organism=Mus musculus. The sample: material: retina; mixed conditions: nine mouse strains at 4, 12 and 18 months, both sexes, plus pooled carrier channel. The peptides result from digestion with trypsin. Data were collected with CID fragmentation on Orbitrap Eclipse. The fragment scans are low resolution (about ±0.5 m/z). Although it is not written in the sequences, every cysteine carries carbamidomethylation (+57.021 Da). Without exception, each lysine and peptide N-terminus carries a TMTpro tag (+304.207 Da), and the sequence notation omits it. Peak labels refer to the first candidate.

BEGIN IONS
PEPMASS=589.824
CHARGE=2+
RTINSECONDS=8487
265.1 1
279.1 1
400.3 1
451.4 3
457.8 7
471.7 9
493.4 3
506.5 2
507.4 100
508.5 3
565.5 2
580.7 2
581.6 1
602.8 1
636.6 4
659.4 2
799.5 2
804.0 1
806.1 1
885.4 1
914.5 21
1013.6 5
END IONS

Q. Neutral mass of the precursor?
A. With 1.00728 as the proton mass, (m/z − 1.00728) × 2 = 1177.633 Da.

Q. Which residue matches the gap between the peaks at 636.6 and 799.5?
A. The distance between the peaks is 162.9, which fits the residue mass of tyrosine (Y), 163.1.

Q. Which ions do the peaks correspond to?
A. b3 (636.6), b4 (799.5), b5 (914.5), b6 (1013.6)

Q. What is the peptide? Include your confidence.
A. LFAYDVF (firm)

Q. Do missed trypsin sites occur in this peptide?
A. Missed cleavages: none.

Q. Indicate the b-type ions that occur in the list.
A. b3, b4, b5 and b6.

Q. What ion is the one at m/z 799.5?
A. m/z 799.5 corresponds to b4, i.e. the first 4 residues (LFAY), charge 1+.

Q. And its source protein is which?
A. Tubulin--tyrosine ligase-like protein 12 (Ttll12, Q3UDE2), residues 480 to 486.